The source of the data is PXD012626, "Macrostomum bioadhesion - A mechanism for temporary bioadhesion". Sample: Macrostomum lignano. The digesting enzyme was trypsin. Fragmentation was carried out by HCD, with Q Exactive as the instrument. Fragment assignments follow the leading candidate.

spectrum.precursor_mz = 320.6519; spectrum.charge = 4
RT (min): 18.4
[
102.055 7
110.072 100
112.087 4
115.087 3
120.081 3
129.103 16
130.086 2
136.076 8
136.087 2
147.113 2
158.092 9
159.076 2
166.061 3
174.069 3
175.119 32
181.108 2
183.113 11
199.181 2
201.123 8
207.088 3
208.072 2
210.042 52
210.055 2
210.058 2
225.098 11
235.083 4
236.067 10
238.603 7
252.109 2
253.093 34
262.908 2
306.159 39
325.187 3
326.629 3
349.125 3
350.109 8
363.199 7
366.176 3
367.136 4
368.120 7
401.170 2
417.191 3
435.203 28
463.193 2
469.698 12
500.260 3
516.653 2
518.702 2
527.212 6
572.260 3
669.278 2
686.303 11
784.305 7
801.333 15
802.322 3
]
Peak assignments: 175.119 (y1), 306.159 (y2), 435.203 (y3), 572.260 (y4), 686.303 (y5), 801.333 (y6), 401.170 (y6^2), 469.698 (y7^2), 527.212 (y8^2), 158.092 (y1-NH3), 417.191 (y3-H2O), 669.278 (y5-NH3), 784.305 (y6-NH3), 518.702 (y8-NH3^2), 199.181 (a2), 225.098 (DH-CO internal), 252.109 (NH internal), 253.093 (DH internal), 366.176 (LDH internal), 367.136 (HDN internal), 368.120 (DHD internal), 102.055 (E immonium), 110.072 (H immonium), 112.087 (R-NH3 immonium)
Rank 1: ILDHDNHEMR
Est. probability: 0.99
Close rivals: n/a
Modified residues: none | Precursor error: +0.8 ppm | Intensity explained: 65% | Bond coverage: 8 of 9 | Neutral mass: 1278.578 Da